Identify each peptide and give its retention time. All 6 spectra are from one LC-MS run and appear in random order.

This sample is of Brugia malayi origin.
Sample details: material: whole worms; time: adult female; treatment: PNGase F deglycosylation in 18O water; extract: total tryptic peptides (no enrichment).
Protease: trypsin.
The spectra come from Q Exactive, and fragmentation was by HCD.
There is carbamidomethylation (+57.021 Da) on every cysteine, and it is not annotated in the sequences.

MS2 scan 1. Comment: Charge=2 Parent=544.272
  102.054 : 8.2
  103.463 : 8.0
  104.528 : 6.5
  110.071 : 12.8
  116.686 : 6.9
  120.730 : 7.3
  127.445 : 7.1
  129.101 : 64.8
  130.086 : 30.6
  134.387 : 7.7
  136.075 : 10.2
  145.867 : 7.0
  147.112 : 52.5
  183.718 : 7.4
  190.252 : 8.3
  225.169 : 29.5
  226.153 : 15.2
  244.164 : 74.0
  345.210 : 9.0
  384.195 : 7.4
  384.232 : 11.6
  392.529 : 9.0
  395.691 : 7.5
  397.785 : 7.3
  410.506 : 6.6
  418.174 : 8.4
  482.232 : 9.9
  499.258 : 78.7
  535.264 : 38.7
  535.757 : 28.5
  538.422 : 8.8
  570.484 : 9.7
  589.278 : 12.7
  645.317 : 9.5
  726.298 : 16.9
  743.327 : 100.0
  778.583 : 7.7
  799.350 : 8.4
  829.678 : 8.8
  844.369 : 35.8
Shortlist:
* RINDEDTPK [99%]
Labelled peaks:
102.054 immonium E
129.101 y1-H2O
130.086 y1-NH3
147.112 y1
226.153 y2-H2O
244.164 y2
345.210 y3
384.232 b3
482.232 b4-NH3
499.258 b4
535.264 precursor-H2O++
535.757 precursor-NH3++
589.278 y5
726.298 b6-NH3
743.327 b6
844.369 b7
Retention time: 17.1 min

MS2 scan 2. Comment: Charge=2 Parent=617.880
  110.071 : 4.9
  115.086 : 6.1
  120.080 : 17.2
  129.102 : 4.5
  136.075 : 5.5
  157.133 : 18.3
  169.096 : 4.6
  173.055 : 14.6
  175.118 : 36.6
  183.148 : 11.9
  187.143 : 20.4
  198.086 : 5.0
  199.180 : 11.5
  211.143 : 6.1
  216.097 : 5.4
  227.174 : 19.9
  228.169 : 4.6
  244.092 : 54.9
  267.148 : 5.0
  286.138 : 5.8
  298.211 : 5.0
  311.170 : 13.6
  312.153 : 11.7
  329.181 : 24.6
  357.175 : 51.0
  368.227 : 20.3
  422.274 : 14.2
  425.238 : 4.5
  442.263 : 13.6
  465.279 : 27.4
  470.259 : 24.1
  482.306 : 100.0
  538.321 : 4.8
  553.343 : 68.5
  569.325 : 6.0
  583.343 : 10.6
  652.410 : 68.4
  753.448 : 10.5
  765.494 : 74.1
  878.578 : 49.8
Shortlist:
* GDAIILVAPPLR [99%]
Labelled peaks:
169.096 internal AP
173.055 b2
175.118 y1
183.148 internal PL-CO
199.180 internal II-CO
211.143 internal PL
216.097 a3
227.174 internal II
244.092 b3
298.211 internal AII
329.181 a4
357.175 b4
368.227 y3-NH3
442.263 a5
465.279 y4-NH3
470.259 b5
482.306 y4
553.343 y5
583.343 b6
652.410 y6
753.448 b8
765.494 y7
878.578 y8
Retention time: 86.8 min

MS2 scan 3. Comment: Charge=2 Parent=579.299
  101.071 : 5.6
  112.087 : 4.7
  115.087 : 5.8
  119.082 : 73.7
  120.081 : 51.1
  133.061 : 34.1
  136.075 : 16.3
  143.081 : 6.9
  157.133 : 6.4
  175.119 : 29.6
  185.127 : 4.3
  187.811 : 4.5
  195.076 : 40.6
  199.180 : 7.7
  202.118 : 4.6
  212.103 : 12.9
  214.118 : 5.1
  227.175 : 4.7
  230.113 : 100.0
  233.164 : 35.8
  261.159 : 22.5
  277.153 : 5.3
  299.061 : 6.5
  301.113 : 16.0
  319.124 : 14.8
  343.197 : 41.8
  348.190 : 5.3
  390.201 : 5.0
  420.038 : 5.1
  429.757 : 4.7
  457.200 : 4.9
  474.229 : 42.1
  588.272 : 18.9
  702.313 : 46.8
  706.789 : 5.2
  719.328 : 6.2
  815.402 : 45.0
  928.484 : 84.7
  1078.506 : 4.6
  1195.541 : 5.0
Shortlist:
* TQLLNNPSDR [99%]
Labelled peaks:
101.071 immonium Q
112.087 immonium R-NH3
175.119 y1
199.180 internal LL-CO
202.118 a2
212.103 b2-H2O
227.175 internal LL
230.113 b2
343.197 b3
457.200 y4-NH3
474.229 y4
588.272 y5
702.313 y6
815.402 y7
928.484 y8
Retention time: 37.8 min

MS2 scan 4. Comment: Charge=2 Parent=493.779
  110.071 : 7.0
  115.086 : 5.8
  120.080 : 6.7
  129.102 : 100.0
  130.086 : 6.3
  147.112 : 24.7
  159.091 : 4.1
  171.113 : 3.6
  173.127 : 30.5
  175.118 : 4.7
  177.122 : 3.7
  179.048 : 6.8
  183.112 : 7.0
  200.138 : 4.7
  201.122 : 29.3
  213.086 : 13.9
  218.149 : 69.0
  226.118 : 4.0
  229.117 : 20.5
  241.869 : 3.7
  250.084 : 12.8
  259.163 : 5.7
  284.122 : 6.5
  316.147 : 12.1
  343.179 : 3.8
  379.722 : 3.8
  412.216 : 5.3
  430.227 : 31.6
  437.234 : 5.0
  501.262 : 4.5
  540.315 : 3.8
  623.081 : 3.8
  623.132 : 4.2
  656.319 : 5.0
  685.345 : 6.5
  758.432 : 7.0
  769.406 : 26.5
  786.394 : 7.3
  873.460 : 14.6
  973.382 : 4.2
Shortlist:
* IDSLKPDAK [99%]
Labelled peaks:
129.102 y1-H2O
130.086 y1-NH3
147.112 y1
200.138 y2-H2O
201.122 a2
213.086 internal PD
218.149 y2
229.117 b2
284.122 internal PDA
316.147 b3
379.722 y7++
412.216 y4-H2O
430.227 y4
437.234 y8++
540.315 y5-H2O
758.432 y7
769.406 b7
873.460 y8
Retention time: 24.4 min

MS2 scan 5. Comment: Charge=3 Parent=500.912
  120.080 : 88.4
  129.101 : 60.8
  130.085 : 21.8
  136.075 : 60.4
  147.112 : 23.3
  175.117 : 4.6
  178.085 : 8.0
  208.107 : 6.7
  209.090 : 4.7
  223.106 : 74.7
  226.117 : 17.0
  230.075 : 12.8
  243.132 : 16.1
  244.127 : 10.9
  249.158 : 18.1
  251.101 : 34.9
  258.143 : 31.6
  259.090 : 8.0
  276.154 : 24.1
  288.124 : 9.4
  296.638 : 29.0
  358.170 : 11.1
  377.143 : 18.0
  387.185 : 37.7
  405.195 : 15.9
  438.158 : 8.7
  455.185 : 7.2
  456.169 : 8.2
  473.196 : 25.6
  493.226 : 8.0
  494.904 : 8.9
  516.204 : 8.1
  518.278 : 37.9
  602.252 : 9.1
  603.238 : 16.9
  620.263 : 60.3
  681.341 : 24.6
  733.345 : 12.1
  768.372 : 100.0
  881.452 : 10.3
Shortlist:
* DKNDFISYIEEK [99%]
Labelled peaks:
120.080 immonium F
129.101 y1-H2O
130.085 y1-NH3
136.075 immonium Y
147.112 y1
223.106 internal SY-CO
226.117 b2-H2O
230.075 internal ND
243.132 internal IE
244.127 b2
251.101 internal SY
258.143 y2-H2O
259.090 internal EE
276.154 y2
358.170 b3
377.143 internal NDF
387.185 y3-H2O
405.195 y3
455.185 b4-H2O
456.169 b4-NH3
473.196 b4
493.226 internal SYIE
494.904 precursor-H2O+++
518.278 y4
602.252 b5-H2O
603.238 b5-NH3
620.263 b5
681.341 y5
733.345 b6
768.372 y6
881.452 y7
Retention time: 75.0 min

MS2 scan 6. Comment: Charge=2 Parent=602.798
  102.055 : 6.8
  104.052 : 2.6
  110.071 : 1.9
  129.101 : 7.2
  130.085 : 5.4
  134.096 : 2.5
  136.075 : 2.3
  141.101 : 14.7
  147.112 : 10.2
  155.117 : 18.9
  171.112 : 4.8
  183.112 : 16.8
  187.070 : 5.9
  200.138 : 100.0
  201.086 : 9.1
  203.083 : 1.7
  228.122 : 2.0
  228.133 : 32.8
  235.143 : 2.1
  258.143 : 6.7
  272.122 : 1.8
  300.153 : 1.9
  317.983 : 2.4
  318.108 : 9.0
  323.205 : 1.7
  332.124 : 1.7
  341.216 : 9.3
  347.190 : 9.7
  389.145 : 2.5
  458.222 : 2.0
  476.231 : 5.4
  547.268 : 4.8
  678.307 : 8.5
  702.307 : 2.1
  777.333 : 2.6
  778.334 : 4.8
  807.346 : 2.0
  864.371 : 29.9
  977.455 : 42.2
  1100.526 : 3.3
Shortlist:
* NILGEMAEAEK [99%]
Labelled peaks:
102.055 immonium E
104.052 immonium M
129.101 y1-H2O
130.085 y1-NH3
147.112 y1
171.112 internal LG
187.070 internal GE
200.138 a2
201.086 internal AE
203.083 internal MA
228.133 b2
258.143 y2-H2O
272.122 internal AEA
300.153 internal LGE
318.108 internal GEM
323.205 b3-H2O
332.124 internal EMA
341.216 b3
347.190 y3
389.145 internal GEMA
458.222 y4-H2O
476.231 y4
547.268 y5
678.307 y6
807.346 y7
864.371 y8
977.455 y9
Retention time: 66.3 min